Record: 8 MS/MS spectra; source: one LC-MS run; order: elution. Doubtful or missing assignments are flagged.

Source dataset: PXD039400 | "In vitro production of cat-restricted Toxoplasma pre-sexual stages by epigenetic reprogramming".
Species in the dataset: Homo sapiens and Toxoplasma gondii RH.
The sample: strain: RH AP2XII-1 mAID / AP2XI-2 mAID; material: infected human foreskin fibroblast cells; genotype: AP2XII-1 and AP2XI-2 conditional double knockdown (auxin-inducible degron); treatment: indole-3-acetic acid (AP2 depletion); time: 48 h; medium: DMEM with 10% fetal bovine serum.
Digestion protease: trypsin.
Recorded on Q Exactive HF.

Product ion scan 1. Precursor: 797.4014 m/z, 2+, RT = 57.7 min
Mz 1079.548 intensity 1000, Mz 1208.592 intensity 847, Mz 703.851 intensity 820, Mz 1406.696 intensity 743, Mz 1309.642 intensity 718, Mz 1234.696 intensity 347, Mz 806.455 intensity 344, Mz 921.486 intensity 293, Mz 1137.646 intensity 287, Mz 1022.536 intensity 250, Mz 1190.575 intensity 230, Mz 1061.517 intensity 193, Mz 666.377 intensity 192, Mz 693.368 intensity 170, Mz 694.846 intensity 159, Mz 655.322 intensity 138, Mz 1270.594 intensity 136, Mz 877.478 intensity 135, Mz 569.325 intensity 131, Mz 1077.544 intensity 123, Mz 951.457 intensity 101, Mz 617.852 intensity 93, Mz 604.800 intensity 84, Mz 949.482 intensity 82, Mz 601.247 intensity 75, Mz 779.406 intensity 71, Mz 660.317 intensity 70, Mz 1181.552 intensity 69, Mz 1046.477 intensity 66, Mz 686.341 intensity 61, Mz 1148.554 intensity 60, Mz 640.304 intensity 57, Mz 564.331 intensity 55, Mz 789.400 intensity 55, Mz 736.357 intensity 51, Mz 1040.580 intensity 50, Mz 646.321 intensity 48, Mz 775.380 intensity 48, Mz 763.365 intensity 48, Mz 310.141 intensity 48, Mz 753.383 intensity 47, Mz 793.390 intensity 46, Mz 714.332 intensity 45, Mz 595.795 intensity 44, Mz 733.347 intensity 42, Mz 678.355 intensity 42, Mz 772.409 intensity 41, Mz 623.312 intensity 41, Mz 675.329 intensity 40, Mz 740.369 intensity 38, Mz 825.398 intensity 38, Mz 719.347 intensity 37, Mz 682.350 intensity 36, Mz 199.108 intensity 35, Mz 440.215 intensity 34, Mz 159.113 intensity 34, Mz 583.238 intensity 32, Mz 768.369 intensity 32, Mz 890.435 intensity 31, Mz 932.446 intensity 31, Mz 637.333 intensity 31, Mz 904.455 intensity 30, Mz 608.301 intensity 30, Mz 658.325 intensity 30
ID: SVPTEGTDIENFRK as its M+1 isotope (99%)
Mods: none; Elemental formula: C68H109N19O25; Calculated mass: 1591.7842 Da; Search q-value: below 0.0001; Order taken from the database: N11-K14
What each peak is: y_4+ (564.33); y_5+ (693.37); y_6+ (806.46); y_7+ (921.49); y_8+ (1022.54); y_9+ (1079.55); y_10+ (1208.59); y_10++ (604.80); y_11+ (1309.64); y_11++ (655.32); y_12+ (1406.70); y_12++ (703.85); y_13++ (753.38); y_7-NH3+ (904.46); y_10-H2O+ (1190.58); y_10-H2O++ (595.80); y_11-H2O++ (646.32); y_12-H2O++ (694.85); a_2+ (159.11); internal-PT (199.11); internal-PTEGTD (601.25)

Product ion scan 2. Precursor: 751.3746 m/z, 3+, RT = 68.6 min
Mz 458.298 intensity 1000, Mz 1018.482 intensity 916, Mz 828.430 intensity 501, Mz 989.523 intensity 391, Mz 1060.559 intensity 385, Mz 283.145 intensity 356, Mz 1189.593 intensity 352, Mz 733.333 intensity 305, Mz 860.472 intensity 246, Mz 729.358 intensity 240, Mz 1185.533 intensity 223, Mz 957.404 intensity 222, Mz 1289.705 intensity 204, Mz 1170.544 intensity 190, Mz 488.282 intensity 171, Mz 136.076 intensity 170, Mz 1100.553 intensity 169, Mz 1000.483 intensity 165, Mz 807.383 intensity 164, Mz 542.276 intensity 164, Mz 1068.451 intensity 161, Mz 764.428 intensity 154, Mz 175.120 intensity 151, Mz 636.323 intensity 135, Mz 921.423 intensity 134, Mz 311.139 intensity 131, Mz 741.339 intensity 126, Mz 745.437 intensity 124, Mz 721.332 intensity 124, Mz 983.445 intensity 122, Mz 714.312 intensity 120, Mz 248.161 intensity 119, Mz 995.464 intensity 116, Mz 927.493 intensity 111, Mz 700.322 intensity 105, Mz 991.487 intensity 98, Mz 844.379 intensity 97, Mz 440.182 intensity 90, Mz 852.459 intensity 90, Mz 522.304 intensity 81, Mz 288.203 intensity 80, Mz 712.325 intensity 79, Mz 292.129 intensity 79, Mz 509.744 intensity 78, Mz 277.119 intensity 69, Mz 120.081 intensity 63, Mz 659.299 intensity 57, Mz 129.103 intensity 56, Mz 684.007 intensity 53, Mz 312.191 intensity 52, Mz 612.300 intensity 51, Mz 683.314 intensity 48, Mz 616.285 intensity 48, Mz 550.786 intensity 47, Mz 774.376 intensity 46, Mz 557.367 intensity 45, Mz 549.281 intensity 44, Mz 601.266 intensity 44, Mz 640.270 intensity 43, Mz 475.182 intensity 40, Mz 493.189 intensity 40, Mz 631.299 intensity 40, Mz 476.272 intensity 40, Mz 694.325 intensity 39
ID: KPM(+15.99)NELVYQLPNGNSTETAK as its M+2 isotope (70%); KPM(+15.99)NELVYQ(+0.98)LPNGNSTETAK as its M+1 isotope (15%)
The extra dalton could be deamidation or an isotope peak.
What each peak is (first sequence): y_5+ (549.28); y_6+ (636.32); y_8+ (807.38); y_9+ (921.42); y_10+ (1018.48); y_10++ (509.74); b_5+ (616.29); b_6+ (729.36); b_7+ (828.43); b_8+ (991.49); y_1-H2O+ (129.10); y_7-NH3+ (733.33); y_10-H2O+ (1000.48); b_6-NH3+ (712.33); b_7-CH4SO+ (764.43); b_8-CH4SO+ (927.49); internal-PM(+15.99)NEL (601.27); imm. Y (136.08)

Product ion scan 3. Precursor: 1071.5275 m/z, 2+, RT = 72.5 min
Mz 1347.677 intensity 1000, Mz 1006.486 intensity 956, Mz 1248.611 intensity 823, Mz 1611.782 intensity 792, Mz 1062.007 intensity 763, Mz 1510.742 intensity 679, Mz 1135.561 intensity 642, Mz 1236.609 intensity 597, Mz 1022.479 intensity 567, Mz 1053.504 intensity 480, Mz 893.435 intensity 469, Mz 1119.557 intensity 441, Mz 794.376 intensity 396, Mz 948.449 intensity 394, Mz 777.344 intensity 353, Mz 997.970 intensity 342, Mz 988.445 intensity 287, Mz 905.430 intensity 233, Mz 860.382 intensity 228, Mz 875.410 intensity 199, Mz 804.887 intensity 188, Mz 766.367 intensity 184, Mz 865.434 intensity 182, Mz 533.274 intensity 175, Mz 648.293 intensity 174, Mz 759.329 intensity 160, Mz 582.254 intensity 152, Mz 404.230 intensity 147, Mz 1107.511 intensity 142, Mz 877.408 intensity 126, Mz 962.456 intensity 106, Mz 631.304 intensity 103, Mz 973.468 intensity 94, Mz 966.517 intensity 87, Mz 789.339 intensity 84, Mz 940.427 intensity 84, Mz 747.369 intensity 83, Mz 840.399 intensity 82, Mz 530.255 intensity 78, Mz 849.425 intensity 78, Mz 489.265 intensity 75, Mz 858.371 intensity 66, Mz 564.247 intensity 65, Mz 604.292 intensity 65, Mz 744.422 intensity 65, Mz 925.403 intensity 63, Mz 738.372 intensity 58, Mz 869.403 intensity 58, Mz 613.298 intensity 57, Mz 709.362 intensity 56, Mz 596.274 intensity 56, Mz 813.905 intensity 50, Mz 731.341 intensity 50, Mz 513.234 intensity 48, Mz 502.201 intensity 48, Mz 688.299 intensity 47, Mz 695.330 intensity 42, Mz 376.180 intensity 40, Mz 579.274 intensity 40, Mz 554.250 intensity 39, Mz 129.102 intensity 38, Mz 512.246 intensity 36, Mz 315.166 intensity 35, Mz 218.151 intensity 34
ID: KGESQTYVEITKEDEWAK as its M+1 isotope (99%)
Mods: none; Elemental formula: C94H145N23O34; Calculated mass: 2140.0324 Da; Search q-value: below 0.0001; Order taken from the database: K1-E3, S4-Q5
What each peak is: y_2+ (218.15); y_3+ (404.23); y_4+ (533.27); y_5+ (648.29); y_6+ (777.34); y_7+ (905.43); y_8+ (1006.49); y_9+ (1119.56); y_10+ (1248.61); y_11+ (1347.68); y_12+ (1510.74); y_13+ (1611.78); b_3+ (315.17); b_5+ (530.26); b_6+ (631.30); b_7+ (794.38); b_8+ (893.44); b_9+ (1022.48); b_10+ (1135.56); b_11+ (1236.61); b_13++ (747.37); b_14++ (804.89); b_15++ (869.40); b_16++ (962.46); b_17++ (997.97); y_1-H2O+ (129.10); y_6-H2O+ (759.33); b_5-H2O+ (512.25); b_5-NH3+ (513.23); b_6-H2O+ (613.30); b_8-H2O+ (875.41); b_13-H2O++ (738.37); a_7+ (766.37); a_8+ (865.43); parent-H2O++ (1062.01)

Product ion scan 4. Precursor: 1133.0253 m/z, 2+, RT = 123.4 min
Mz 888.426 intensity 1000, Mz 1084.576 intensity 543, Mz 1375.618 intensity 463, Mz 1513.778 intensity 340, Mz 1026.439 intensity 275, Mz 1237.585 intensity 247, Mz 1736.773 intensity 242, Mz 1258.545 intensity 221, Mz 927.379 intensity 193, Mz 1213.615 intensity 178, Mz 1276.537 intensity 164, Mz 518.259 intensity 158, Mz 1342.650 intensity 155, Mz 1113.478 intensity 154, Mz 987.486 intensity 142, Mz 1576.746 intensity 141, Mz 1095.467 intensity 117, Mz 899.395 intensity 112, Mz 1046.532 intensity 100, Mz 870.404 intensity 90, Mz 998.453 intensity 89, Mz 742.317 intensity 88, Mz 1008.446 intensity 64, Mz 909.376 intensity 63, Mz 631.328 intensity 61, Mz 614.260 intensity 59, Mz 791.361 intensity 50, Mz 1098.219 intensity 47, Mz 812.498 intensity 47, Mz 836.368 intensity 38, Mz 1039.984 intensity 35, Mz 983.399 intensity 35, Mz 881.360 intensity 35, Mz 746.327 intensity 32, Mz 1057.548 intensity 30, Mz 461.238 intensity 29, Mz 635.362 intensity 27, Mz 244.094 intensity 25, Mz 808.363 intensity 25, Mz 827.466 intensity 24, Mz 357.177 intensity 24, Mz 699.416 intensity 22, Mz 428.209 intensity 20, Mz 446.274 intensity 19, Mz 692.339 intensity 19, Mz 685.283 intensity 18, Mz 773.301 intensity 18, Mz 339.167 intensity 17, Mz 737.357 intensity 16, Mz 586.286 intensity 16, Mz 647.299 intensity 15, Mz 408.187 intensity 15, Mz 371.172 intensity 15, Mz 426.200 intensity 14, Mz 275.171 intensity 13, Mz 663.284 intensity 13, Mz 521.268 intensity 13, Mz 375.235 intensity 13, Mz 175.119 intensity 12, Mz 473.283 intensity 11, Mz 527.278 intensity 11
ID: ENLC(+57.02)LC(+57.02)HVSYVPC(+57.02)IGGEQK as its M+2 isotope (99%)
Mods: carbamidomethylation on C4, carbamidomethylation on C6 and carbamidomethylation on C13; Elemental formula: C95H151N27O31S3; Calculated mass: 2262.0231 Da; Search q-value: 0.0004; Order taken from the database: E1-N2, C4-C6, C13-I14, G16-E17, Q18-K19
What each peak is: y_2+ (275.17); y_4+ (461.24); y_5+ (518.26); y_7+ (791.36); y_8+ (888.43); y_9+ (987.49); y_11+ (1237.59); y_13++ (737.36); b_2+ (244.09); b_3+ (357.18); b_7+ (927.38); b_8+ (1026.44); b_9+ (1113.48); b_10+ (1276.54); b_11+ (1375.62); y_8-H2O+ (870.40); y_14-H2O++ (808.36); b_3-H2O+ (339.17); b_6-NH3+ (773.30); b_7-H2O+ (909.38); b_8-H2O+ (1008.45); b_9-H2O+ (1095.47); b_10-H2O+ (1258.55); a_8+ (998.45); internal-PC(+57.02)I (371.17); internal-PC(+57.02)IGGE (614.26)

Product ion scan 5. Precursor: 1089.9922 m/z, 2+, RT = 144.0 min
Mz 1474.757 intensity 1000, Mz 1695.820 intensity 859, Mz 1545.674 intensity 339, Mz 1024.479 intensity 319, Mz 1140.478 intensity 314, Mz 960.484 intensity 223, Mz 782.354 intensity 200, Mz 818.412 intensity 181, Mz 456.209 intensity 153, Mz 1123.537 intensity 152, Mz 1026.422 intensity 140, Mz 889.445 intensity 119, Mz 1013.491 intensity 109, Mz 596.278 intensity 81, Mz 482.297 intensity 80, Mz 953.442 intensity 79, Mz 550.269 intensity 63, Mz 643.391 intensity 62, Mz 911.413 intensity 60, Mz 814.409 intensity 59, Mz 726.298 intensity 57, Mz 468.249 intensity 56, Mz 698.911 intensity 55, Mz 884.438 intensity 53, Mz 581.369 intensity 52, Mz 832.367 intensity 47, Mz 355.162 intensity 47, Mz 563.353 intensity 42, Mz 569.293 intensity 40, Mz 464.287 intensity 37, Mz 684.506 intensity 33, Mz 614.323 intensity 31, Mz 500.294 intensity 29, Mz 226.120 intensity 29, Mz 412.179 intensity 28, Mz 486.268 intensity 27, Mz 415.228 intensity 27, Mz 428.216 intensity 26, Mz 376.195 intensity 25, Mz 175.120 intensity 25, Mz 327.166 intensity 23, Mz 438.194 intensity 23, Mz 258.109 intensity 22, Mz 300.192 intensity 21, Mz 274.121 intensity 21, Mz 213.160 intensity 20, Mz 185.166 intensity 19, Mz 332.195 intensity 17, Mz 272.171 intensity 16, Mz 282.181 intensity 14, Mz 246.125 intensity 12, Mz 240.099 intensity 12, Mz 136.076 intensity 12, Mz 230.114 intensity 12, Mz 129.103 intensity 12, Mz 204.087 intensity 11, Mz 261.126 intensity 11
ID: TPQEIC(+57.02)DFYAAGFQAM(+15.99)NAK as its M+1 isotope (90%)
Mods: carbamidomethylation on C6 and oxidation on M16; Elemental formula: C95H140N24O31S2; Calculated mass: 2176.9558 Da; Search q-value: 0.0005; Order taken from the database: T1-Q3, C6-Y9, A11-Q14, A15-M16, N17-K19
What each peak is: y_3+ (332.20); y_5+ (550.27); y_9+ (953.44); y_10+ (1024.48); b_3+ (327.17); b_4+ (456.21); b_5+ (569.29); y_1-H2O+ (129.10); y_4-CH4SO+ (415.23); y_5-CH4SO+ (486.27); y_6-CH4SO+ (614.32); y_8-CH4SO+ (818.41); y_10-CH4SO+ (960.48); y_14-CH4SO+ (1545.67); b_4-H2O+ (438.19); a_4+ (428.22); imm. Y (136.08)

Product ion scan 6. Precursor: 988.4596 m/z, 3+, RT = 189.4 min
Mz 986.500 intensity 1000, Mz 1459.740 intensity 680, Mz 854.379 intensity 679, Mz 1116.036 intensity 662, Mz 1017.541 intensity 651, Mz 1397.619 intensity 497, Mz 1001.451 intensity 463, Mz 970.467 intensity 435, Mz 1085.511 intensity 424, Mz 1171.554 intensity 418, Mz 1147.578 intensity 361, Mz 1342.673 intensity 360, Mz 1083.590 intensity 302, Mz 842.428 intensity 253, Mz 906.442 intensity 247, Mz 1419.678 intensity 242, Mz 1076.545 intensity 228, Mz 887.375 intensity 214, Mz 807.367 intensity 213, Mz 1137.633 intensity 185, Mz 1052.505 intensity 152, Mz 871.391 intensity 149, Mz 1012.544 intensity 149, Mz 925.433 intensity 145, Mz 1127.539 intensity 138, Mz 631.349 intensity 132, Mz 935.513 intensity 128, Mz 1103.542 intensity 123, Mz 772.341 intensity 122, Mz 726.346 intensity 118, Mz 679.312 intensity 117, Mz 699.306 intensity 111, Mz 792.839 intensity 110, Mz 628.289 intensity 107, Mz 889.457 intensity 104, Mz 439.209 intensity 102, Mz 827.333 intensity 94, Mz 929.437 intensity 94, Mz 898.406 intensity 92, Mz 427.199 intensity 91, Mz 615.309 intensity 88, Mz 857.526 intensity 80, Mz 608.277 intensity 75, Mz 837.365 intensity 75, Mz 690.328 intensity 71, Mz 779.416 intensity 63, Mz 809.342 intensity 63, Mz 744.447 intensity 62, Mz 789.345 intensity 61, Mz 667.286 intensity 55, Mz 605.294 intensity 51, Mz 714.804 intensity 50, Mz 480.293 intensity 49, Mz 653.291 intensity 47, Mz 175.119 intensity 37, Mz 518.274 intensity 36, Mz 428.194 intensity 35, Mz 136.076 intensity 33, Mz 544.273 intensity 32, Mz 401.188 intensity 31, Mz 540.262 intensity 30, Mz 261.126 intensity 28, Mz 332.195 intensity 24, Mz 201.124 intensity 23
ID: AYDWHVDVVEDGNTDVAGLVQAM(+15.99)ENAK as its M+1 isotope (85%); AYDWHVDVVEDGN(+0.98)TDVAGLVQAM(+15.99)ENAK (5%)
The extra dalton could be deamidation or an isotope peak.
Mods: oxidation on M23; Elemental formula: C127H192N34O46S; Calculated mass: 2961.3451 Da; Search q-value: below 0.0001; Order taken from the database: A1-V6, E10-V16, G18-L19, M23-E24, N25-K27
What each peak is (first sequence): y_3+ (332.20); y_5+ (608.28); y_6+ (679.31); y_7+ (807.37); y_8+ (906.44); y_10+ (1076.55); y_11+ (1147.58); b_6+ (772.34); b_7+ (887.38); b_9+ (1085.51); y_2-NH3+ (201.12); y_5-CH4SO+ (544.27); y_10-CH4SO+ (1012.54); y_11-CH4SO+ (1083.59); y_12-NH3++ (615.31); b_14-NH3++ (792.84); imm. Y (136.08)

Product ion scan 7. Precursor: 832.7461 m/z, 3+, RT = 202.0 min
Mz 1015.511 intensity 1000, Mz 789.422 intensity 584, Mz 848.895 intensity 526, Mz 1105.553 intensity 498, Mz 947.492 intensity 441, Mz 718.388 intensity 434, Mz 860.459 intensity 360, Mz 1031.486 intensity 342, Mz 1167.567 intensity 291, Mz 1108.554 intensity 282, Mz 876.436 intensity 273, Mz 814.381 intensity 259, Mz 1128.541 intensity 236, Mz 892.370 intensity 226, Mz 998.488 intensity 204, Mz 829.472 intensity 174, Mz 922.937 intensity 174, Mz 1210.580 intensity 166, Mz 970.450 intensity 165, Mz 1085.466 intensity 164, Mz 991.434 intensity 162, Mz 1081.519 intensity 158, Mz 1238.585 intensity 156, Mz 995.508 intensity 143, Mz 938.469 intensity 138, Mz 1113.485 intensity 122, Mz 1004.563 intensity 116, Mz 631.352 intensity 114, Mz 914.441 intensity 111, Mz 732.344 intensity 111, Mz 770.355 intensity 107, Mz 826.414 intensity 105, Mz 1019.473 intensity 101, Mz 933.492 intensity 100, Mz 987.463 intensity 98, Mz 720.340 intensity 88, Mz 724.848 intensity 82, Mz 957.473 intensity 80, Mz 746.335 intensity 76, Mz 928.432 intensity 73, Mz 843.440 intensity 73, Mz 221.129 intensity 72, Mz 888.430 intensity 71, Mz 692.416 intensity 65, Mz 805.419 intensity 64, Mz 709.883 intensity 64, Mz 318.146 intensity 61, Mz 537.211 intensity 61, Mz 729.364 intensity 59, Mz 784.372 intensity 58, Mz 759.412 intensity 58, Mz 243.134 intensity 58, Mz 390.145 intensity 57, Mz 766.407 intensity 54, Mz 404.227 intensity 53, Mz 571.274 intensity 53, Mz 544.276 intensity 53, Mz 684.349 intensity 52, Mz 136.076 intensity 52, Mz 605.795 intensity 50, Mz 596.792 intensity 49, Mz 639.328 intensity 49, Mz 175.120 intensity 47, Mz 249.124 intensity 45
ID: LEAAGELFTLDTEGTSAASNLTQR as its M+1 isotope (90%)
Mods: none; Elemental formula: C105H171N29O41; Calculated mass: 2494.2187 Da; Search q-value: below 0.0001; Order taken from the database: L1-E2, A3-E6, L7-E13, G14-T15, N20-L21, T22-Q23
What each peak is: y_1+ (175.12); y_3+ (404.23); y_5+ (631.35); y_6+ (718.39); y_7+ (789.42); y_8+ (860.46); y_9+ (947.49); y_11+ (1105.55); b_2+ (243.13); b_6+ (571.27); y_8-NH3+ (843.44); y_11-H2O++ (544.28); parent-H2O+++ (826.41)

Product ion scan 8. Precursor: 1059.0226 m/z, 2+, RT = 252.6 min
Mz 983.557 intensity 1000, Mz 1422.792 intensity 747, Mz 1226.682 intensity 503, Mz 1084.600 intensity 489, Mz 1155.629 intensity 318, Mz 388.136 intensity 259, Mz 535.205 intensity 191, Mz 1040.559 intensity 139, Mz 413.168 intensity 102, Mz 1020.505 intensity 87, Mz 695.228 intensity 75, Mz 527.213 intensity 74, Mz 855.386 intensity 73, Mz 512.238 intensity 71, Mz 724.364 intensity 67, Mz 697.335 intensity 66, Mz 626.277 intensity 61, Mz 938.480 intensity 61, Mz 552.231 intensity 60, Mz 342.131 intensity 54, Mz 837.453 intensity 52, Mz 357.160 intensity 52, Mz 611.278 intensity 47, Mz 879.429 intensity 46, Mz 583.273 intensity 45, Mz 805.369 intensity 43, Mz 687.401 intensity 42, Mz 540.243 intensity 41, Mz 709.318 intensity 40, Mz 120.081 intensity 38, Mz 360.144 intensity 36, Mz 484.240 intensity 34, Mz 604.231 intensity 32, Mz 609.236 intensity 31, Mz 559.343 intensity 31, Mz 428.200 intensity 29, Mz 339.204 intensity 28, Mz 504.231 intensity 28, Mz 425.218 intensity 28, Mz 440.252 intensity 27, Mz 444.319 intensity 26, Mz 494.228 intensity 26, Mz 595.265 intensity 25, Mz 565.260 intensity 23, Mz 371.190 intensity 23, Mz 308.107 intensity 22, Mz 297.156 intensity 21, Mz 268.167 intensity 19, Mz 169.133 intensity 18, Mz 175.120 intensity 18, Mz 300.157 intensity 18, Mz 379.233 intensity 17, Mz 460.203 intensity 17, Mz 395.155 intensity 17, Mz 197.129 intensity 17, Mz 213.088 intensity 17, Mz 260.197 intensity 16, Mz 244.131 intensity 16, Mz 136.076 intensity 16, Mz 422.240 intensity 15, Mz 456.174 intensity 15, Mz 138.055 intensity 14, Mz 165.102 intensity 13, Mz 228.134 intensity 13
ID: C(+39.99)MIFC(+57.02)PVAATPAQQDALLK (70%); none of these (30%)
What each peak is: y_2+ (260.20); y_4+ (444.32); y_5+ (559.34); y_6+ (687.40); y_9+ (983.56); y_10+ (1084.60); y_11+ (1155.63); y_12+ (1226.68); y_14+ (1422.79); b_3+ (388.14); b_4+ (535.21); b_5+ (695.23); a_3+ (360.14); internal-PV-CO (169.13); internal-PV (197.13); internal-AAT (244.13); internal-PVA (268.17); internal-PAQ (297.16); internal-DAL (300.16); internal-FC(+57.02) (308.11); internal-PVAA (339.20); internal-C(+57.02)PV (357.16); internal-PVAAT (440.25); internal-FC(+57.02)PV (504.23); internal-PAQQD (540.24); internal-MIFC(+57.02) (552.23); internal-PAQQDA (611.28); imm. F (120.08)